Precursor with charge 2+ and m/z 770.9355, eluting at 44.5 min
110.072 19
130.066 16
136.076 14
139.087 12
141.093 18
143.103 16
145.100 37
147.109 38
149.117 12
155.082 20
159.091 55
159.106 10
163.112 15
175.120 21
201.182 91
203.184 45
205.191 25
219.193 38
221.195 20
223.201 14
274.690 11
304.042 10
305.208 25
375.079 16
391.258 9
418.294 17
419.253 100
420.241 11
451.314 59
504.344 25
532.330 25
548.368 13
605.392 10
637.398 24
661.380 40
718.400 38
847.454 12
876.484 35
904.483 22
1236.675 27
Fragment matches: 159.091: immonium W, 391.258: a1, 419.253: b1, 451.314: y1, 504.344: a2, 532.330: b2, 637.398: y2, 661.380: b3, 718.400: b4, 876.484: a5, 904.483: b5
Proposed sequence: (+304.21)-NLEGWWK(+304.21) - secure
Mods: an iTRAQ 8-plex tag on the N-terminus and an iTRAQ 8-plex tag on K7
Calculated mass: 1539.8659 Da
Mass error: -6.1 ppm
Share of listed intensity explained: 41%
Observed mass: 1539.856 Da
Order taken from the database: none

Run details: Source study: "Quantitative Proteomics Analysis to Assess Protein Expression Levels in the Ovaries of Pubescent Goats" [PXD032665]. The analysed material came from Capra hircus. The digest was prepared with trypsin. Acquired on Q Exactive HF.